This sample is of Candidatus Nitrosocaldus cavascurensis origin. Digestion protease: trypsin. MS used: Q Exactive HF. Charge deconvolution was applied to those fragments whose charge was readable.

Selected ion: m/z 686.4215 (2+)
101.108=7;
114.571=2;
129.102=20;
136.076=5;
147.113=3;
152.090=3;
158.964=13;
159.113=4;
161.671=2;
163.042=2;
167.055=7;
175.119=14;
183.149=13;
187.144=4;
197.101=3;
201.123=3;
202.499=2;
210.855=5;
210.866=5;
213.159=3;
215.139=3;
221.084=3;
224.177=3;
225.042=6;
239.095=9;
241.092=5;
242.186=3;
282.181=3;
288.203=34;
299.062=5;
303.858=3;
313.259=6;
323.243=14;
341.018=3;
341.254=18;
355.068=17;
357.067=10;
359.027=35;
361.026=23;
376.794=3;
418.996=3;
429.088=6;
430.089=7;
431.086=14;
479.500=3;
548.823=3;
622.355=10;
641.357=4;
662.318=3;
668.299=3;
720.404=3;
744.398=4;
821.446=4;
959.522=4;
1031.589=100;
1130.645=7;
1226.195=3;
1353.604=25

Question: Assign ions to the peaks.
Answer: 175.119 -> y1 | 288.203 -> y2 | 720.404 -> y6 | 821.446 -> y7 | 1031.589 -> y9 | 242.186 -> b2 | 341.254 -> b3 | 224.177 -> b2-H2O | 323.243 -> b3-H2O | 101.108 -> a1 | 313.259 -> a3 | 187.144 -> int. LT-CO | 213.159 -> int. LV | 215.139 -> int. LT

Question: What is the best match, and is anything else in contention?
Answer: KLVPLTAFVDIR, probability 0.99